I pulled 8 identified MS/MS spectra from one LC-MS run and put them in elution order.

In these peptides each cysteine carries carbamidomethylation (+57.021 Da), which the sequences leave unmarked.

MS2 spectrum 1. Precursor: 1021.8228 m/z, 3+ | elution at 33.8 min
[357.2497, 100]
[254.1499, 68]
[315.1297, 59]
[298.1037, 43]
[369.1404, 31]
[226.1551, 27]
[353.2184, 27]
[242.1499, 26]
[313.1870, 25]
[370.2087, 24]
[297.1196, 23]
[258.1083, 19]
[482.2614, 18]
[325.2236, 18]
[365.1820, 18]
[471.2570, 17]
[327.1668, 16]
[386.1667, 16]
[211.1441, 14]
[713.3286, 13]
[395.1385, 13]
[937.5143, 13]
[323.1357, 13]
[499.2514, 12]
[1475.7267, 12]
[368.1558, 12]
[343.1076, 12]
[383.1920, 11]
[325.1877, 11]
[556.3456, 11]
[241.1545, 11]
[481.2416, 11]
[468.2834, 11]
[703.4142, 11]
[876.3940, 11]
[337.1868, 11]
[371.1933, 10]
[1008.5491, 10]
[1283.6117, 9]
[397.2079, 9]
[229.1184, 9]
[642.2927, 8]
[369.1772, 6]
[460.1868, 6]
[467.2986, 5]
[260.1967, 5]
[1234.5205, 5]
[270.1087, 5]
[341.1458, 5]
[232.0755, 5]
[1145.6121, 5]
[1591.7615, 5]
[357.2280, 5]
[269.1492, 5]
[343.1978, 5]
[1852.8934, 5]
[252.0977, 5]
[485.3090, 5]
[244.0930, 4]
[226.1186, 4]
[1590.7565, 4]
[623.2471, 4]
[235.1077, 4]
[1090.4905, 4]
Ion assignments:
y2	260.1967
y3	357.2497
y4	485.3090
y5	556.3456
y6	703.4142
y8	937.5143
y9	1008.5491
y10	1145.6121
y14	1475.7267
y15	1590.7565
y17	1852.8934
b3	313.1870
b4	370.2087
b5	499.2514
y4-H2O	467.2986
y4-NH3	468.2834
b5-H2O	481.2416
a5	471.2570
int(PGV)	254.1499
int(QGE-H2O)	297.1196
int(QGE)	315.1297
int(GEPG)	341.1458
int(PGVV)	353.2184
int(EPGV)	383.1920
int(CAY)	395.1385
int(VECA)	460.1868
int(PGVVE)	482.2614
int(PGVVEC)	642.2927
y15+i	1591.7615
Likeliest peptide: ALQGEPGVVECAYVDGGSEHASFFAQPIK
Posterior probability: 99%
Backbone bonds with an ion: 14 of 28

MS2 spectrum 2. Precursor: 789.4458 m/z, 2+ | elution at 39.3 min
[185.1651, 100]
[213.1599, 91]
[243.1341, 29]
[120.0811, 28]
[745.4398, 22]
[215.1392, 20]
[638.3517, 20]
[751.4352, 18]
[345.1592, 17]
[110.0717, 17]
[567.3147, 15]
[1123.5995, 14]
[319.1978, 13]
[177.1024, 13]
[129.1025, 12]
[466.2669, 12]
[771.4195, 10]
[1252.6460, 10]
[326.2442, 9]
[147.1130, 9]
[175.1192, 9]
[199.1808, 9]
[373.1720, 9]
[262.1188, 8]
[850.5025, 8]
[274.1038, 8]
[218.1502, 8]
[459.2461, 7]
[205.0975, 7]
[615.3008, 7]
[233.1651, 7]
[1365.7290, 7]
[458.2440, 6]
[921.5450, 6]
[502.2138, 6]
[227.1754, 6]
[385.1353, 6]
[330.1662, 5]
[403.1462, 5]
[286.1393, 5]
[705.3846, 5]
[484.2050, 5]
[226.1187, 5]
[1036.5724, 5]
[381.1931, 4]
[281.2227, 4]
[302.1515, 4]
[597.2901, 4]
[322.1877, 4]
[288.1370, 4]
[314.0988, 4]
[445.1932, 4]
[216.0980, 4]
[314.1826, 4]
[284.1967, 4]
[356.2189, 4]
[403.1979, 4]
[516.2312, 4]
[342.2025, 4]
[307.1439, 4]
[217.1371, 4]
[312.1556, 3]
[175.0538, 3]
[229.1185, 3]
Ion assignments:
y1	147.1130
y2	218.1502
y3	319.1978
y4	466.2669
y5	567.3147
y6	638.3517
y7	751.4352
y8	850.5025
y9	921.5450
y10	1036.5724
y11	1123.5995
y12	1252.6460
y13	1365.7290
b2	213.1599
b3	326.2442
y1-H2O	129.1025
a2	185.1651
int(II-CO)	199.1808
int(IE-CO)	215.1392
int(II)	227.1754
int(IE)	243.1341
int(SDA)	274.1038
int(AVI)	284.1967
int(DAV)	286.1393
int(IES-H2O)	312.1556
int(IES)	330.1662
int(IIE)	356.2189
int(SDAV)	373.1720
int(ESDA)	403.1462
int(IESD)	445.1932
Imm-F	120.0811
Likeliest peptide: VIIESDAVIATFTAK
Posterior probability: 99%
Backbone bonds with an ion: 13 of 14

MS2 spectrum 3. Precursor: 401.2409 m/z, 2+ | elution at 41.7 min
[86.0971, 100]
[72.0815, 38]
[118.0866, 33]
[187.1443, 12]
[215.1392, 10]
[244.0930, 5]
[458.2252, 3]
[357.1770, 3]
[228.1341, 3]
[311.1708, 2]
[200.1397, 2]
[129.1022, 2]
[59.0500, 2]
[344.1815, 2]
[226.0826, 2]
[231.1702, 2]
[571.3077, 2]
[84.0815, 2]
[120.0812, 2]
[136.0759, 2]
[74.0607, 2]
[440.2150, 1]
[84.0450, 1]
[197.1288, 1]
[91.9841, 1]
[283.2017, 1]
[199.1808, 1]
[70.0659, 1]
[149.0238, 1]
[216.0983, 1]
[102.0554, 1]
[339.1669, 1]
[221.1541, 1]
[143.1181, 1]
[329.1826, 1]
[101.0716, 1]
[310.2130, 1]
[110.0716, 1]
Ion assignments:
y1	118.0866
y2	231.1702
b2	215.1392
b3	344.1815
b4	458.2252
b5	571.3077
b2-H2O	197.1288
b4-H2O	440.2150
a1	74.0607
a2	187.1443
int(NL-CO)	200.1397
int(EN-CO)	216.0983
int(EN-H2O)	226.0826
int(NL)	228.1341
int(EN)	244.0930
int(LEN-H2O)	339.1669
int(LEN)	357.1770
Imm-V	72.0815
Imm-E-H2O	84.0450
Imm-L/I	86.0971
Imm-E	102.0554
Likeliest peptide: TLENLLV
Posterior probability: 98%
Backbone bonds with an ion: 5 of 6

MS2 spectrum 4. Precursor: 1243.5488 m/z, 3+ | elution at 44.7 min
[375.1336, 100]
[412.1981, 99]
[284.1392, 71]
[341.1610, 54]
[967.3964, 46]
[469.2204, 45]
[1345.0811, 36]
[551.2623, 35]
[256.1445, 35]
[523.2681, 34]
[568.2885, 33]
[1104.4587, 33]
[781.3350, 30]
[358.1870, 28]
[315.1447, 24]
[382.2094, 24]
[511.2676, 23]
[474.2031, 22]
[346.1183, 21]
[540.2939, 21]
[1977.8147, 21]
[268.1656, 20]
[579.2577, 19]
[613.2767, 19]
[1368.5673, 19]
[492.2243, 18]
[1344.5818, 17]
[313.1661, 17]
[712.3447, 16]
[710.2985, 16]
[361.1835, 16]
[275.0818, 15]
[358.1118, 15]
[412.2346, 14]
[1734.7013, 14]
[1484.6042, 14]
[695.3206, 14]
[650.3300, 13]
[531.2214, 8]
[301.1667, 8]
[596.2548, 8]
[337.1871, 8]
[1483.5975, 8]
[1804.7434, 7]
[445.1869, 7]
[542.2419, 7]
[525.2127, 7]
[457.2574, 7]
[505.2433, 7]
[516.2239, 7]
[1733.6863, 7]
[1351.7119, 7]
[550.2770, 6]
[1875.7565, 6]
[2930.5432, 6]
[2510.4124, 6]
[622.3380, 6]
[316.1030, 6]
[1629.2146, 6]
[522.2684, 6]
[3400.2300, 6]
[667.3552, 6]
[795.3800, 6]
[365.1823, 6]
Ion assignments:
y3	361.1835
y4	492.2243
y5	579.2577
y6	710.2985
y7	781.3350
y9	967.3964
y10	1104.4587
y12	1368.5673
y13	1483.5975
y15	1733.6863
y16	1804.7434
y17	1875.7565
y25²⁺	1344.5818
b3	375.1336
b4	474.2031
b5	531.2214
int(PVA)	268.1656
int(GPW)	341.1610
int(ANC)	346.1183
int(PVAN)	382.2094
int(PWQ)	412.1981
int(VANC)	445.1869
int(GPWQ)	469.2204
int(PWQV)	511.2676
int(PVANC)	542.2419
int(PVANCA)	613.2767
y25²⁺+i	1345.0811
Likeliest peptide: DQMVGPWQVPVANCAVTAASYDTYHGEAMSMGER
Posterior probability: 90%
Backbone bonds with an ion: 16 of 33

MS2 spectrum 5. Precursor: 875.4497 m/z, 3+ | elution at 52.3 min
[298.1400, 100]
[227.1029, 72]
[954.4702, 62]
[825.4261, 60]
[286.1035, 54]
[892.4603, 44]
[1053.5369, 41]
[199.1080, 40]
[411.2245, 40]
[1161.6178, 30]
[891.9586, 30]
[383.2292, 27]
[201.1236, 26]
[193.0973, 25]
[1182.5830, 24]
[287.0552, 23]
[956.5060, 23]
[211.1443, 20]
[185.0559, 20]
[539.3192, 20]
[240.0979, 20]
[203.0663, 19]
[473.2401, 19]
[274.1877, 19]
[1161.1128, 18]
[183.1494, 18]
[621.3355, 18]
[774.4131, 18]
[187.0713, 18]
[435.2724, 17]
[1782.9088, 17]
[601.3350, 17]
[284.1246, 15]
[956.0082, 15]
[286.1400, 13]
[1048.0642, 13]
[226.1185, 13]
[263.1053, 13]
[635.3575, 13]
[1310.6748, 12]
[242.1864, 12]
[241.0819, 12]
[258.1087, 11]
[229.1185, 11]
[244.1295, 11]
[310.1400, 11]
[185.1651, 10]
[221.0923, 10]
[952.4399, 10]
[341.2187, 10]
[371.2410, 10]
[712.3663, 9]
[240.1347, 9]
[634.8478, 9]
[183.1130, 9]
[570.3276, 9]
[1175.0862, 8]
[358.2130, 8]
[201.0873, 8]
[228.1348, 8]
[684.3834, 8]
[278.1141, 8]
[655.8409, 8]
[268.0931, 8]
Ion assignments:
y3	435.2724
y5	621.3355
y7	825.4261
y8	954.4702
y9	1053.5369
y10	1182.5830
y11	1310.6748
y11²⁺	655.8409
y15	1782.9088
y15²⁺	891.9586
y16²⁺	956.0082
y18²⁺	1048.0642
y20²⁺	1161.1128
y20³⁺	774.4131
b2	203.0663
b2-H2O	185.0559
b3-H2O	286.1035
int(STP)	286.1400
int(PEA)	298.1400
int(PLF)	358.2130
int(PEAL)	411.2245
int(PLFD)	473.2401
int(PEALK)	539.3192
int(PLFDK)	601.3350
y15²⁺+i	892.4603
y16²⁺+i	956.5060
y20²⁺+i	1161.6178
Likeliest peptide: DSTPEALKPLFDKEVEGFGELFR
Posterior probability: 99%
Backbone bonds with an ion: 12 of 22

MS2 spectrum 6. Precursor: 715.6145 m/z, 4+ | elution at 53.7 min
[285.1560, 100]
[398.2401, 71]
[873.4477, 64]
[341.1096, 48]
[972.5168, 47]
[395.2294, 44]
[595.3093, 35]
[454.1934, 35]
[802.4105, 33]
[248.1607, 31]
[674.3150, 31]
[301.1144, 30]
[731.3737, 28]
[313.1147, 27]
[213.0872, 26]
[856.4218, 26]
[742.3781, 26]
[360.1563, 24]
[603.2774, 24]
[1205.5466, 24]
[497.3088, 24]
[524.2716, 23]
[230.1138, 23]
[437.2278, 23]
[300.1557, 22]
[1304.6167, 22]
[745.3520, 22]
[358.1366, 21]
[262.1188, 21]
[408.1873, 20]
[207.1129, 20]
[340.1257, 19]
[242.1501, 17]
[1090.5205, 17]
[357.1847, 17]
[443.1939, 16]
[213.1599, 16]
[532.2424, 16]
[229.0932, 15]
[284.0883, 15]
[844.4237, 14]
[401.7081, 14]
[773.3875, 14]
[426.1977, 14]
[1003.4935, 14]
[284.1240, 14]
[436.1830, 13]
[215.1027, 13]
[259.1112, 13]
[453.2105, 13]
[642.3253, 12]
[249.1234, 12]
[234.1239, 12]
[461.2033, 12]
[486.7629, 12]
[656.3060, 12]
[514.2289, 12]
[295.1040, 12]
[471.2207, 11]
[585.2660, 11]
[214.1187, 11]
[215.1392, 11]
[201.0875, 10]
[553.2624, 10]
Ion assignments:
y2	248.1607
y3	395.2294
y4	524.2716
y5	595.3093
y6	742.3781
y7	856.4218
y8	1003.4935
y9	1090.5205
y10	1205.5466
y10²⁺	603.2774
y11	1304.6167
b7	731.3737
b8	802.4105
b8²⁺	401.7081
b9	873.4477
b9²⁺	437.2278
b10	972.5168
b10²⁺	486.7629
b6-H2O	642.3253
b7-H2O²⁺	357.1847
int(AAA)	214.1187
int(GNG)	229.0932
int(AAV)	242.1501
int(APD)	284.1240
int(LGN)	285.1560
int(GEI)	300.1557
int(NGE)	301.1144
int(GNGE)	358.1366
int(PDF)	360.1563
int(PDFT)	461.2033
int(PDFTA)	532.2424
Likeliest peptide: KAPDFTAAAVLGNGEIVDSFNFAEFTK
Posterior probability: 99%
Backbone bonds with an ion: 14 of 26

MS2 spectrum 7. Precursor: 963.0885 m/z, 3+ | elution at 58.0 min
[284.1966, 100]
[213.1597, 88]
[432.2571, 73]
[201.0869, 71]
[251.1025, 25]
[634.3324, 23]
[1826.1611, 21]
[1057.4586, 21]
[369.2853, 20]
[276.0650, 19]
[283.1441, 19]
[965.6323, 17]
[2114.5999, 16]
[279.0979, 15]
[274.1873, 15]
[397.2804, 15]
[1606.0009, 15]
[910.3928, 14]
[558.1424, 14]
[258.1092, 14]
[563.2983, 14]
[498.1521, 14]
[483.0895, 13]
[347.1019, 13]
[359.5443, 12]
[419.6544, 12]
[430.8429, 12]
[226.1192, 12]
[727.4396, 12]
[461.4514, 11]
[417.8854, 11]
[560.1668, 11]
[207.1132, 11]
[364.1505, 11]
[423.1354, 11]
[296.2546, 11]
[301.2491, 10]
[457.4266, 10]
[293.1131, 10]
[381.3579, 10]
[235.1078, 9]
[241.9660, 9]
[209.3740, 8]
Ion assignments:
y2	274.1873
y4	432.2571
y5	563.2983
y6	634.3324
b2	213.1597
b3	284.1966
b4	397.2804
a4	369.2853
int(CDA)	347.1019
int(YAE)	364.1505
int(FCD)	423.1354
Likeliest peptide: LVAIFGCGDQEDYAEYFCDAMGTVR
Posterior probability: 90%
Backbone bonds with an ion: 7 of 24

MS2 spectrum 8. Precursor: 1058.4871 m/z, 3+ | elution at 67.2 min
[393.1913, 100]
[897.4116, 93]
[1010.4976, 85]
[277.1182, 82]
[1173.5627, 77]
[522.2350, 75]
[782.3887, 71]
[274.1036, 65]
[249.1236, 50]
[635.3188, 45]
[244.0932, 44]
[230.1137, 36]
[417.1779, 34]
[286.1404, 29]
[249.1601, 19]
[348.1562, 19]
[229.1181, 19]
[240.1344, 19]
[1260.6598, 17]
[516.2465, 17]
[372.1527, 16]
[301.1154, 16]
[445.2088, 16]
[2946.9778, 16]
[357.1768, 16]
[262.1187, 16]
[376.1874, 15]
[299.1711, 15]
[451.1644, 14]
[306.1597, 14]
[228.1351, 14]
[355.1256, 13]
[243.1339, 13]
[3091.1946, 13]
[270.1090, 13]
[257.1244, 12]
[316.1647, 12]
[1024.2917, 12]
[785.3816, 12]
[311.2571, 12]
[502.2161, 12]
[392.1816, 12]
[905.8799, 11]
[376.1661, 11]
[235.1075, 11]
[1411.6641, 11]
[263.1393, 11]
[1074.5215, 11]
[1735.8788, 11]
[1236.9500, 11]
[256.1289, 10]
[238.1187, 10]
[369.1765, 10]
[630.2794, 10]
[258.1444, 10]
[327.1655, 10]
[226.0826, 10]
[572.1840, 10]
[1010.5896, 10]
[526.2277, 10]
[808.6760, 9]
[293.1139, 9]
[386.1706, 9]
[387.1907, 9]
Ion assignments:
y2	306.1597
y3	393.1913
y4	522.2350
y5	635.3188
y6	782.3887
y7	897.4116
y8	1010.4976
y9	1173.5627
b2	277.1182
b3	348.1562
y3-NH3	376.1661
y11-H2O	1411.6641
b4-H2O	417.1779
b5-H2O	516.2465
a2	249.1236
int(DI)	229.1181
int(ASV-H2O)	240.1344
int(LE)	243.1339
int(DQ)	244.0932
int(QQ)	257.1244
int(ASV)	258.1444
int(FN)	262.1187
int(YV)	263.1393
int(TGD)	274.1036
int(GDI)	286.1404
int(EY)	293.1139
int(NGE)	301.1154
int(IDQ)	357.1768
int(DQQ)	372.1527
int(LDF)	376.1874
int(EASV)	387.1907
int(EYV)	392.1816
Likeliest peptide: FEASVFNGEYVTGDIDQQYLDFLESMR
Posterior probability: 90%
Backbone bonds with an ion: 10 of 26

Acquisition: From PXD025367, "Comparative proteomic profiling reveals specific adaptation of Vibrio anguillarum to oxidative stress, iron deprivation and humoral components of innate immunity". Species sampled: Vibrio anguillarum. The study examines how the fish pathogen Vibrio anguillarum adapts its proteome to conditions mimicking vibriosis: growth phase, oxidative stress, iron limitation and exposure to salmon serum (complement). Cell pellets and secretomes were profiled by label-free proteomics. Cultures in LB with 2% salt (LBs20) at 25°C harvested at several OD600 values or grown in M9va with salmon serum; pellet and secretome separated, bead homogenization, TCA precipitation, trypsin digestion, nanoLC-MS/MS on Ultimate 3000 with Q Exactive. Proteins were digested with trypsin. Acquired on Q Exactive with HCD.